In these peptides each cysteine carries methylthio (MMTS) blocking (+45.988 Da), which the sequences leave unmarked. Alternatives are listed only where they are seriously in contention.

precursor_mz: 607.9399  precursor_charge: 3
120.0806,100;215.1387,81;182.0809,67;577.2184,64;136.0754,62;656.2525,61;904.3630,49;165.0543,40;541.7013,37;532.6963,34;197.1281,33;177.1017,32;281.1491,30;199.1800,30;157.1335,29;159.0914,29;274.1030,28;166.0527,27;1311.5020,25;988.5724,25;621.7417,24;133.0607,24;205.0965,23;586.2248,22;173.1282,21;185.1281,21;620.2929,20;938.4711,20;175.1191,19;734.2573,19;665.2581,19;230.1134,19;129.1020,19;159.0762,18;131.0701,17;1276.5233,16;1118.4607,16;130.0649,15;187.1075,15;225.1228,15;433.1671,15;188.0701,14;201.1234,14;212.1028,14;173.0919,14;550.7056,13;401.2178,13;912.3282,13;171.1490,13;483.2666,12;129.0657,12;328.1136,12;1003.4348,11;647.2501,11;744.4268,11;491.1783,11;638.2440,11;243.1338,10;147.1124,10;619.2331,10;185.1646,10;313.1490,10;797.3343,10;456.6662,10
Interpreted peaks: 147.1124: y1 +K | 433.1671: y3 +HC | 619.2331: y5 +AD | 734.2573: y6 +D | 904.3630: y8 +GL | 1003.4348: y9 +V | 1118.4607: y10 +D | 1276.5233: y12 +SA | 243.1338: b2 +EI | 129.1020: y1-H2O | 225.1228: b2-H2O | 215.1387: a2 | 274.1030: SAD internal | 120.0806: imm F
Top hit: EIGFVSADVGLDADHCK [firm]
Chemical formula: C77H120N20O27S2
Monoisotopic mass: 1820.8073 Da
Cleavages seen: 9 of 16
Protein: S-adenosylmethionine synthase (AXG93_2167s1240, A0A176W434)
Residues: 75-91
Protein's organism: Marchantia polymorpha

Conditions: Sample organism: Marchantia polymorpha. Proteins were subjected to digestion with trypsin. MS2 spectra: HCD, acquired on Orbitrap Exploris 480.